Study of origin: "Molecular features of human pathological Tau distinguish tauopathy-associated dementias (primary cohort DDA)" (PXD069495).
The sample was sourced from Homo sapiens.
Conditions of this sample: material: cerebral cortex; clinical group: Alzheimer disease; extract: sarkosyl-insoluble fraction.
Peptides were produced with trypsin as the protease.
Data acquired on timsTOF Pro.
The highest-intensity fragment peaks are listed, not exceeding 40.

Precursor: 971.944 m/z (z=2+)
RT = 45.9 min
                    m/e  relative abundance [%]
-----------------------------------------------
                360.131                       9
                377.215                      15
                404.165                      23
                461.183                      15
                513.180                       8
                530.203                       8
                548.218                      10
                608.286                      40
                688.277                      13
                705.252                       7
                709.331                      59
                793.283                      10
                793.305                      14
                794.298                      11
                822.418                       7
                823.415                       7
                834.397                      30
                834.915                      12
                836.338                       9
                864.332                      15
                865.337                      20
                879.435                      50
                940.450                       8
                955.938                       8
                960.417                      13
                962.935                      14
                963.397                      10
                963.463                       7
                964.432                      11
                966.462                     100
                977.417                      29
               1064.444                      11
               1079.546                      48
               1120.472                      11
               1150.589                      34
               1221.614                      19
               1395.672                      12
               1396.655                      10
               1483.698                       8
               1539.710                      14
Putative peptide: TC[Propionamide]QGSC[Propionamide]AALSGLTGC[Propionamide]TTR (firm, 99%)
Theoretical neutral mass: 1941.8707 Da | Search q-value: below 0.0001 | Taxon: Homo sapiens | Order not fixed by the main ion series: T1-C2, G14-C15, T16-R18
Assigned peaks: y9 966.462 | y6 709.331 | y8 879.435 | y10 1079.546 | y5 608.286 | y11 1150.589 | y16²⁺ 834.397 | b9 977.417 | b3 404.165 | y12 1221.614 | b8 864.332 | b4 461.183 | y3 377.215 | b7 793.305 | prec-H2O²⁺ 962.935 | y15 1539.710 | y13 1395.672 | b10 1064.444 | b5 548.218 | a8 836.338 | b5-H2O 530.203 | y7 M+1 823.415 | y7 822.418